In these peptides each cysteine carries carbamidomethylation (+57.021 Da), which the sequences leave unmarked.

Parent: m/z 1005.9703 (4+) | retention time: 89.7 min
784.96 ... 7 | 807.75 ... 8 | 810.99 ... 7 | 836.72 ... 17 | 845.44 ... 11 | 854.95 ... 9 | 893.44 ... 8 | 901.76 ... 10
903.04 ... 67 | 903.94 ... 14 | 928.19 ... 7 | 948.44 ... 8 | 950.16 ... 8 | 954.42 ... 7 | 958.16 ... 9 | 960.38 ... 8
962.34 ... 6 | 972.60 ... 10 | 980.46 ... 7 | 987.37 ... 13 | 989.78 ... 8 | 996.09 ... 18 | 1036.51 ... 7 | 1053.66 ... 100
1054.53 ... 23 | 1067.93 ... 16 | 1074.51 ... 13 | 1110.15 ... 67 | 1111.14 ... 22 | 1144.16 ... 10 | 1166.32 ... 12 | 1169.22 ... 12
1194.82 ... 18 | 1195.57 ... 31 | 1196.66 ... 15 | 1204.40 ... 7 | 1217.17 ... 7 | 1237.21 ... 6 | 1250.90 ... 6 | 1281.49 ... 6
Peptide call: [-17.0265]-QAIDDDCNQTGQMTAGLLDWPQGTFASQVTLEGDKVK - 90%
Mods: cyclisation to pyroglutamate on the N-terminus | Elemental formula: C171H266N46O62S2 | Calculated mass: 4019.8517 Da | Bond coverage: 7 of 36 | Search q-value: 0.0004 | Measured neutral mass: 4019.852 Da | Order not shown by the fragments: Q1-C7, N8-M13, T14-A15, G16-L17, P21-K37
Fragment assignments:
| m/z | ion |
|---|---|
| 903.04 | y17++ |
| 996.09 | y18++ |
| 1053.66 | y19++ |
| 1074.51 | y30+++ |
| 1110.15 | y20++ |
| 1195.57 | y22++ |
| 1281.49 | y24++ |

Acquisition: Protein cleavage by trypsin. Acquired with CID fragmentation. The fragment scans are low resolution (about ±0.5 m/z).